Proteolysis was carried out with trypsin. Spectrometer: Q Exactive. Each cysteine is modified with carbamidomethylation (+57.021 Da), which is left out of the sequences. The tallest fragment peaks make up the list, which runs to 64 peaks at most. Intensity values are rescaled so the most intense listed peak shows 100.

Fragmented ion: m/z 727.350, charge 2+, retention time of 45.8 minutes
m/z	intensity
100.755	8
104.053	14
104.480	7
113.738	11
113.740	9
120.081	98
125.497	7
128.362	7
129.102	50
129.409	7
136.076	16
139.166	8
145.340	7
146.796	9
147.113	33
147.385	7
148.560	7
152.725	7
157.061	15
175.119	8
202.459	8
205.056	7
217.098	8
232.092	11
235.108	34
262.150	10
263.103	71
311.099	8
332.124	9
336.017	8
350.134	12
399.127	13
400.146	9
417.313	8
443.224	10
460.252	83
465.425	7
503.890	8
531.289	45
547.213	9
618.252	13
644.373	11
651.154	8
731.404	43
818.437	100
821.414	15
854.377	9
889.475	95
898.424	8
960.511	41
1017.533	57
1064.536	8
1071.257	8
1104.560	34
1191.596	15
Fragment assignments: y1 at 175.12, y2 at 262.15, y4 at 460.25, y5 at 531.29, y6 at 644.37, y7 at 731.40, y8 at 818.44, y9 at 889.48, y10 at 960.51, y11 at 1017.53, y12 at 1104.56, y13 at 1191.60, b2 at 263.10, b3 at 350.13, y4-NH3 at 443.22, b3-H2O at 332.12, b6-H2O at 547.21, b7-H2O at 618.25, a2 at 235.11, internal SSG at 232.09, imm F at 120.08
Candidate: FDSSGAASSLAPTSR
P(correct): 99%
Mods: none
Molecular formula: C60H96N18O24
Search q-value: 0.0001
Residues the ladder does not order: F1-D2, P12-T13